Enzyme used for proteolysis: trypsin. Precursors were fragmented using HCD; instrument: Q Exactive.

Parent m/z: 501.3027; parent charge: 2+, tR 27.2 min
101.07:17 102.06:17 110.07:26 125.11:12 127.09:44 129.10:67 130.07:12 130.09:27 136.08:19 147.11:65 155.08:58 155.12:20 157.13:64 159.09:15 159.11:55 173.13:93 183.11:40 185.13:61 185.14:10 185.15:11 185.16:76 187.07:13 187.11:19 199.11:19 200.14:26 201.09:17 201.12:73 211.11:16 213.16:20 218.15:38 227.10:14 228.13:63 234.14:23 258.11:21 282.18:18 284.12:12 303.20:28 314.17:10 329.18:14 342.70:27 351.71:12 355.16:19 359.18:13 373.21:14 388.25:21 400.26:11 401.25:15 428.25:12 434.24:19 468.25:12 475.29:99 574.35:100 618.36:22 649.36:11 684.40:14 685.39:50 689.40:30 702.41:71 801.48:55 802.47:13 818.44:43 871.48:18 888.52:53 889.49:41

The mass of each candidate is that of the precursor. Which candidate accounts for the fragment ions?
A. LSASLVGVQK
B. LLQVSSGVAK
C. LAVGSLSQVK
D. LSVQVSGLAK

Which one? D, LSVQVSGLAK.

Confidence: high
Fragment assignments: 147.11 -> y1, 218.15 -> y2, 388.25 -> y4, 475.29 -> y5, 574.35 -> y6, 702.41 -> y7, 351.71 -> y7++, 801.48 -> y8, 401.25 -> y8++, 888.52 -> y9, 201.12 -> b2, 428.25 -> b4, 129.10 -> y1-H2O, 130.09 -> y1-NH3, 200.14 -> y2-H2O, 684.40 -> y7-H2O, 685.39 -> y7-NH3, 342.70 -> y7-H2O++, 871.48 -> y9-NH3, 183.11 -> b2-H2O, 282.18 -> b3-H2O, 173.13 -> a2, 400.26 -> a4, 157.13 -> LA-CO internal, 159.11 -> SV-CO internal, 185.13 -> LA internal, 187.11 -> SV internal, 228.13 -> VQ internal, 329.18 -> SGLA internal, 101.07 -> imm Q